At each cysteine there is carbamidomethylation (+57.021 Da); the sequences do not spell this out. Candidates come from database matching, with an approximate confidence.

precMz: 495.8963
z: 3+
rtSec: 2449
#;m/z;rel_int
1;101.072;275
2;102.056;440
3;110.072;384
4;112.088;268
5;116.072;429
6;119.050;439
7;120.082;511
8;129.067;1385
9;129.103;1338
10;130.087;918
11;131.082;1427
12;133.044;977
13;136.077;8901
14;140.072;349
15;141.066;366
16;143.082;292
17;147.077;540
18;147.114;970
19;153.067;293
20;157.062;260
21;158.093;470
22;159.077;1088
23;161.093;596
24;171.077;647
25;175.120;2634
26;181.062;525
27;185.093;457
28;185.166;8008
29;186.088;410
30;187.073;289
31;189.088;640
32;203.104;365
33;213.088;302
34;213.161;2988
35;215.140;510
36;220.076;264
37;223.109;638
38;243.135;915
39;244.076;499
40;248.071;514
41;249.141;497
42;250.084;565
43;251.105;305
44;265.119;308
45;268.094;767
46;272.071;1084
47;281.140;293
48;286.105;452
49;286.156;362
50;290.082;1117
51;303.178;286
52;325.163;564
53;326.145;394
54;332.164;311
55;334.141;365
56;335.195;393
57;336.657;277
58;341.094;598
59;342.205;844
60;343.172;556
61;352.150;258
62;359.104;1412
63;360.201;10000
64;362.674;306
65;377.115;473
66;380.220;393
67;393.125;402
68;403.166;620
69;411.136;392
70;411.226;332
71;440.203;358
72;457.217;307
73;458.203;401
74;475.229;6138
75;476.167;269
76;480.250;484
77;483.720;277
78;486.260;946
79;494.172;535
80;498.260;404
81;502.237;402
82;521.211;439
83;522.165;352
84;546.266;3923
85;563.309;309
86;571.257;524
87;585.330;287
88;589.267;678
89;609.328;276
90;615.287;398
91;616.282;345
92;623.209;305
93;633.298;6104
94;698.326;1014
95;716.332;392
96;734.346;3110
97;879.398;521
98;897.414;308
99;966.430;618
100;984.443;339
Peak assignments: [(175.120, "y1+"), (303.178, "y2+"), (360.201, "y3+"), (475.229, "y4+"), (546.266, "y5+"), (633.298, "y6+"), (734.346, "y7+"), (897.414, "y8+"), (984.443, "y9+"), (213.161, "b2+"), (342.205, "b3+"), (502.237, "b4+"), (589.267, "b5+"), (158.093, "y1-NH3+"), (286.156, "y2-NH3+"), (343.172, "y3-NH3+"), (457.217, "y4-H2O+"), (458.203, "y4-NH3+"), (615.287, "y6-H2O+"), (716.332, "y7-H2O+"), (879.398, "y8-H2O+"), (440.203, "y8-H2O++"), (966.430, "y9-H2O+"), (483.720, "y9-H2O++"), (571.257, "b5-H2O+"), (185.166, "a2+"), (131.082, "SA-CO internal"), (141.066, "SA-H2O internal"), (159.077, "SA internal"), (161.093, "TS-CO internal"), (171.077, "TS-H2O internal"), (186.088, "GQ internal"), (187.073, "AD internal"), (189.088, "TS internal"), (215.140, "IE-CO internal"), (220.076, "CS-CO internal"), (223.109, "SY-CO internal"), (243.135, "IE internal"), (248.071, "CS internal"), (251.105, "SY internal"), (265.119, "YT internal"), (272.071, "EC-H2O internal"), (290.082, "EC internal"), (334.141, "SYT-H2O internal"), (352.150, "SYT internal"), (359.104, "ECS-H2O internal"), (377.115, "ECS internal"), (393.125, "CSY-H2O internal"), (403.166, "IEC internal"), (411.136, "CSY internal"), (101.072, "imm. Q"), (102.056, "imm. E"), (112.088, "imm. R-NH3"), (133.044, "imm. C(cam)"), (136.077, "imm. Y")]
Best match: VIECSYTSADGQR
Chance of being right: 99%
Alternatives: none
Modifications: only the fixed ones | Calculated monoisotopic mass: 1484.6566 Da | Matched intensity: 77% | Cleavages seen: 11 of 12 | Residues whose order the peaks leave open: V1-I2

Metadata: Sample source (organism): Homo sapiens. Sample conditions: method: Q Exactive, LC-MS/MS. Peptides were produced with trypsin as the protease. Fragmented by HCD.